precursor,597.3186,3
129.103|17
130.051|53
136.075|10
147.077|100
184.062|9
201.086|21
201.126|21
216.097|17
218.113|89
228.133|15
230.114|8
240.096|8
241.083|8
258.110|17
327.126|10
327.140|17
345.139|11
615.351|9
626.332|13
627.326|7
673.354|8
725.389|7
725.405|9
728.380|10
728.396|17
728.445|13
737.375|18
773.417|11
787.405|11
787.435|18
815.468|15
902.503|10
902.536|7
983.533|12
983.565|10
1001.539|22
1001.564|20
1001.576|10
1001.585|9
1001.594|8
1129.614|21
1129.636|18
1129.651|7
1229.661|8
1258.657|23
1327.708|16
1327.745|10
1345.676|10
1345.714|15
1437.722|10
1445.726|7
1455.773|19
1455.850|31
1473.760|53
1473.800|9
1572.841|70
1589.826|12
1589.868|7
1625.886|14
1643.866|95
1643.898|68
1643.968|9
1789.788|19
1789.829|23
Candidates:
* KTAKDALSSVQESQVAQ (99%)
Calculated mass: 1788.9218 Da
Protein's organism: Homo sapiens
Fragment assignments:
  130.051 y(1)-NH3
  147.077 y(1)
  201.086 y(2)-NH3
  201.126 internal LS
  216.097 internal SQ
  218.113 y(2)
  228.133 internal VQ
  230.114 internal QE-CO
  258.110 internal QE
  345.139 internal QES
  615.351 b(6)
  673.354 b(13) 2+
  728.380 b(14)-H2O 2+
  737.375 b(14) 2+
  815.468 b(8)
  902.503 b(9)
  983.565 b(10)-H2O
  1001.564 b(10)
  1129.614 b(11)
  1258.657 b(12)
  1327.708 b(13)-H2O
  1345.714 b(13)
  1473.760 b(14)
  1572.841 b(15)
  1643.866 b(16)

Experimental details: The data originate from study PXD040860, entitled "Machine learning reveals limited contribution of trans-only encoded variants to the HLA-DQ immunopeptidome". Biological source: Homo sapiens. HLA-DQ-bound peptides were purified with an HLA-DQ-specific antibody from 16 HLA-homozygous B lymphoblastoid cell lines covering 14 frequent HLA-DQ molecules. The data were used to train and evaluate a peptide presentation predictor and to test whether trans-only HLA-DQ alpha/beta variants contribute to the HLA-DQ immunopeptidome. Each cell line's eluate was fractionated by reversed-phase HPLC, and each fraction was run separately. No protease was used to prepare these peptides. Instrument: TripleTOF 5600.